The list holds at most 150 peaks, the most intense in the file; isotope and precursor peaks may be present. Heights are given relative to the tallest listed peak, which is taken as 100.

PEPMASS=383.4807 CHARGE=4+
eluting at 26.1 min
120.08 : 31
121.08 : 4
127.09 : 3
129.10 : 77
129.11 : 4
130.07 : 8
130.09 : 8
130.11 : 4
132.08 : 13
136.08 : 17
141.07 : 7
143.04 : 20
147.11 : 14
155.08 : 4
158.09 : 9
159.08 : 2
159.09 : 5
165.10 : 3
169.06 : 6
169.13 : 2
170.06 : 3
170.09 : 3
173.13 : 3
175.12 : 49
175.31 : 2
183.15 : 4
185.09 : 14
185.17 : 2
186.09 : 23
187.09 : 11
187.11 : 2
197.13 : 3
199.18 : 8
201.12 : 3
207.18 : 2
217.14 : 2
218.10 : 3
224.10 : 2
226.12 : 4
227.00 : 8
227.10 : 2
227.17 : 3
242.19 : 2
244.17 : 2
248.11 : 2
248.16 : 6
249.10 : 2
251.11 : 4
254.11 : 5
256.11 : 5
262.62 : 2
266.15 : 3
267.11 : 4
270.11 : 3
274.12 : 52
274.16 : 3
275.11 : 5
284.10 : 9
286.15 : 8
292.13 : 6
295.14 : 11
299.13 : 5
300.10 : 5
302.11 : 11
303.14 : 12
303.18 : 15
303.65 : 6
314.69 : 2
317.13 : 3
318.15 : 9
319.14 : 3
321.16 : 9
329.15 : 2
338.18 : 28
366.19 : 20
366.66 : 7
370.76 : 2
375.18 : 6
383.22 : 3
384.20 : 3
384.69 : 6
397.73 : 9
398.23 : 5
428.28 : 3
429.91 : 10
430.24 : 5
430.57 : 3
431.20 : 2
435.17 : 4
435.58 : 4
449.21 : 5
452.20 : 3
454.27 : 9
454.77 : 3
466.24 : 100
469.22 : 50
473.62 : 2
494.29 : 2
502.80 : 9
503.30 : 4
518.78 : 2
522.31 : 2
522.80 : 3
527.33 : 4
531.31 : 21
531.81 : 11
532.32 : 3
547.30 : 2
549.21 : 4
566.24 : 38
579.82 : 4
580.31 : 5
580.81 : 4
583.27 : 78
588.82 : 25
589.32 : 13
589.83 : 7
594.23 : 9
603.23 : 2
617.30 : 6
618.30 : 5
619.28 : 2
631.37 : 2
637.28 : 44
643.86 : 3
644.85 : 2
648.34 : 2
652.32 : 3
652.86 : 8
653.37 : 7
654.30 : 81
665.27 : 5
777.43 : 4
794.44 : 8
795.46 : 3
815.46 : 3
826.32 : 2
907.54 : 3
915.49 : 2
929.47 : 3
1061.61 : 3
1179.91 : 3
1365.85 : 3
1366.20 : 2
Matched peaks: 129.10 y1-H2O, 588.82 y10 2+, 531.31 y9 2+, 136.08 Imm-Y, 303.18 y7 3+, 147.11 y1, 531.81 y9 2+ M+1, 502.80 y8 2+, 397.73 y6 2+, 454.27 y7 2+, 130.09 y1-NH3, 652.86 y11 2+, 794.44 y6, 199.18 a2, 653.37 y11 2+ M+1, 248.16 y2, 398.23 y6 2+ M+1, 580.31 y10-NH3 2+, 435.58 y11 3+, 527.33 b5, 503.30 y8 2+ M+1, 777.43 y6-NH3, 579.82 y10-H2O 2+, 129.11 Imm-R, 580.81 y10-NH3 2+ M+1, 522.80 y9-NH3 2+, 1061.61 y9, 454.77 y7 2+ M+1, 907.54 y7, 227.17 b2, 532.32 y9 2+ M+2, 643.86 y11-H2O 2+, 494.29 y8-NH3 2+, 522.31 y9-H2O 2+, 169.13 b3-H2O 2+
Peptide: LLKDGPLYRLNTK (confidence 99%)
Precursor error: +0.5 ppm
Share of listed intensity explained: 23%
Bond coverage: 8 of 12
Species: Homo sapiens
Observed mass: 1529.894 Da
Order not shown by the fragments: Y8-N11

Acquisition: Species: Homo sapiens. Protein cleavage by trypsin. Instrument: Orbitrap Exploris 480 (fragmentation by HCD).